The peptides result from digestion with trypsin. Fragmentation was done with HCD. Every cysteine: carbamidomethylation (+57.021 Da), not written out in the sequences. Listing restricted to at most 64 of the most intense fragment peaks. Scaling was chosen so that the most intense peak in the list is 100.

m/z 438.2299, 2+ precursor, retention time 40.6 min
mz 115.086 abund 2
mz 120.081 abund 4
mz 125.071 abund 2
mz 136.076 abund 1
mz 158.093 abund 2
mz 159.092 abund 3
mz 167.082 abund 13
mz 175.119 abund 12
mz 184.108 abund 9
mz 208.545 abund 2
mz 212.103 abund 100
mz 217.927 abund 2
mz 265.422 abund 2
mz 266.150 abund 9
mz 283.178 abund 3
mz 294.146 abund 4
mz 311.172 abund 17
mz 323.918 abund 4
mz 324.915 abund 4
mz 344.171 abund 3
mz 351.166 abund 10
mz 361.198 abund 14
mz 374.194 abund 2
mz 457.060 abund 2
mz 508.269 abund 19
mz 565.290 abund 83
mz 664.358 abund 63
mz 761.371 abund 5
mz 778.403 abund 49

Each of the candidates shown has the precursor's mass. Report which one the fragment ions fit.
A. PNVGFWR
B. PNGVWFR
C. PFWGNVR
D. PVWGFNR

Answer A: PNVGFWR. How many b and y ions match? 8 for A, 5 for B, 2 for C and 2 for D.

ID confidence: very high
Interpreted peaks: y1 (175.119); y2 (361.198); y3 (508.269); y4 (565.290); y5 (664.358); y6 (778.403); b2 (212.103); b3 (311.172); y1-NH3 (158.093); y2-NH3 (344.171); y6-NH3 (761.371); b3-NH3 (294.146); b4-NH3 (351.166); a2 (184.108); a3 (283.178); imm F (120.081); imm W (159.092)